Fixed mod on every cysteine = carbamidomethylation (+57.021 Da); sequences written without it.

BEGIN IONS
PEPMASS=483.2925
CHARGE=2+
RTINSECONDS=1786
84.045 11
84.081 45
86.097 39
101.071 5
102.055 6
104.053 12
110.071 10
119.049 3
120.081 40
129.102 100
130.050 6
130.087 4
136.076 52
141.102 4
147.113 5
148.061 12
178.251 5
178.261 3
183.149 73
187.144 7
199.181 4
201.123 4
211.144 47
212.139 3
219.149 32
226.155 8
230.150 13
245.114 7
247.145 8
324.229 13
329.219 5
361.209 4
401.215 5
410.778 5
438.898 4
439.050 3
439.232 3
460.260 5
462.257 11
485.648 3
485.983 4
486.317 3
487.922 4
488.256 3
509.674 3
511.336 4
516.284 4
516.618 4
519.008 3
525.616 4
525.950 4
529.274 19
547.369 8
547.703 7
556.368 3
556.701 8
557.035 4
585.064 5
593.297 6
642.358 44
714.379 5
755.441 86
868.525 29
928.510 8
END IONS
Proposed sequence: PLLLQRPE 99%
Molecular formula: C44H76N12O12 | Precursor error: -0.1 ppm | Intensity explained: 45% | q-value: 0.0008 | Taxon: Homo sapiens | Precursor neutral mass: 964.570 Da
Peak annotations:
148.061 → y1 +E
245.114 → y2 +P
401.215 → y3 +R
529.274 → y4 +Q
642.358 → y5 +L
755.441 → y6 +L
868.525 → y7 +L
211.144 → b2 +PL
324.229 → b3 +L
130.050 → y1-H2O
183.149 → a2
511.336 → LLQR internal
84.045 → imm. E-H2O
86.097 → imm. L/I
101.071 → imm. Q
102.055 → imm. E

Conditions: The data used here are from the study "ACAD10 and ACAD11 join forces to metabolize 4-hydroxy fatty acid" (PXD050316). The sample originates from Homo sapiens. Recorded for this sample: material: cell lysate affinity pull-down; extract: anti-HA pull-down. Digested with Glu-C. Spectra were acquired by HCD fragmentation; the instrument was Orbitrap Fusion Lumos.